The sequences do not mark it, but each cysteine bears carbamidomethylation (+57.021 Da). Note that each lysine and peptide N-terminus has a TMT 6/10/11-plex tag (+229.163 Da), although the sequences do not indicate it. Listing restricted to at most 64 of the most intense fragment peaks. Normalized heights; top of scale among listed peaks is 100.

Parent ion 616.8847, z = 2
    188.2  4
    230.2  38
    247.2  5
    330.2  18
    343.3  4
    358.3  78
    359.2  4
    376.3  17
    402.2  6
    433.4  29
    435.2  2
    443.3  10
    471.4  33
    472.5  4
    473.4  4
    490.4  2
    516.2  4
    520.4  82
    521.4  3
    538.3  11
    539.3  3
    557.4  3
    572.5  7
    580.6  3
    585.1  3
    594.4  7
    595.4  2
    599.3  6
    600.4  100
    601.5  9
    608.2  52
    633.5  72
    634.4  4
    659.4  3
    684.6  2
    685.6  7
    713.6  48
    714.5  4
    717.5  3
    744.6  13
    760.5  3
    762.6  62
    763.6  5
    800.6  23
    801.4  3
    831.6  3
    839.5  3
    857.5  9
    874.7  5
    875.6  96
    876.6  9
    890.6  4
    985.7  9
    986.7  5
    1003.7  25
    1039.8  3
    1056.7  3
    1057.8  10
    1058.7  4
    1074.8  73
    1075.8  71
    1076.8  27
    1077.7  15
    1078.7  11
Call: QLEISGK
Confidence in the match: very strong
Close rivals: nothing close
Formula: C49[13C]8H99N11[15N]2O16
Error: +0.5 ppm
Intensity explained: 67%
Bond coverage: 6 of 6
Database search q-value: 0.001
Neutral mass: 1231.755 Da
Residues the ladder does not order: none
Ion assignments: 376.3 -> y(1), 433.4 -> y(2), 520.4 -> y(3), 633.5 -> y(4), 762.6 -> y(5), 875.6 -> y(6), 358.3 -> b(1), 471.4 -> b(2), 600.4 -> b(3), 713.6 -> b(4), 800.6 -> b(5), 857.5 -> b(6), 744.6 -> y(5)-H2O, 839.5 -> b(6)-H2O, 330.2 -> a(1), 443.3 -> a(2), 572.5 -> a(3), 608.2 -> precursor-H2O(2+), 359.2 -> b(1) M+1, 472.5 -> b(2) M+1, 521.4 -> y(3) M+1, 601.5 -> b(3) M+1, 634.4 -> y(4) M+1, 714.5 -> b(4) M+1, 763.6 -> y(5) M+1, 876.6 -> y(6) M+1

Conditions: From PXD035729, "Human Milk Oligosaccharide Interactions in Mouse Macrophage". Sample origin: Mus musculus. Experimental condition: strain: RAW 264.7; material: macrophage cells; extract: streptavidin enrichment of probe-crosslinked proteins. Proteins were subjected to digestion with trypsin. The fragments were produced by CID. Fragment masses are of low resolution, good to about 0.5 m/z.